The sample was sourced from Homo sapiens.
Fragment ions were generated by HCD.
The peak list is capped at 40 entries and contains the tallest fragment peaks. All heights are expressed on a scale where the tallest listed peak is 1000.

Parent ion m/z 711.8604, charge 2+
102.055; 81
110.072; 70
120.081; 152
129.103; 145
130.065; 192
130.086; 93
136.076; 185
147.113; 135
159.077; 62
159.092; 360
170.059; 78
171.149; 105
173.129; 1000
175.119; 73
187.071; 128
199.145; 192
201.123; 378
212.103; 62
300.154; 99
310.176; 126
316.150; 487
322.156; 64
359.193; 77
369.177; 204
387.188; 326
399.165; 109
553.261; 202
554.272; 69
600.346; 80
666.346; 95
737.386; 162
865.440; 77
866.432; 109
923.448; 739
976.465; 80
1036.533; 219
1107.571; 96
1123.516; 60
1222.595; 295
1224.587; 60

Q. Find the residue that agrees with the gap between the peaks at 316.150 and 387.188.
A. The gap comes to 71.038. The residue that fits is alanine (A), residue mass 71.037.

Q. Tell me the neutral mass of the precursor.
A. Using (m/z − 1.00728) × 2, the mass is 1421.706 Da.

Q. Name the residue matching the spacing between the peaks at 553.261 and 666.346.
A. Peak-to-peak difference 113.085; matches leucine or isoleucine (L/I), residue mass 113.084.

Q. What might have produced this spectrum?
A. SIDALGEAINEYK
ID confidence: very high, 99%

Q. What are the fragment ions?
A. [(173.129, "a2"), (923.448, "y8"), (316.150, "b3"), (201.123, "b2"), (387.188, "b4"), (1222.595, "y11"), (1036.533, "y9"), (369.177, "b4-H2O"), (553.261, "y4"), (136.076, "immonium Y"), (737.386, "y6"), (129.103, "y1-H2O"), (147.113, "y1"), (187.071, "DA internal"), (310.176, "y2"), (866.432, "y7"), (300.154, "IDA internal"), (1107.571, "y10"), (666.346, "y5"), (130.086, "y1-NH3"), (102.055, "immonium E"), (359.193, "a4"), (159.077, "DA-CO internal")]

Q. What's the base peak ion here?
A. The signal at m/z 173.129 is annotated a2: the first 2 residues (SI), charge 1+, minus CO.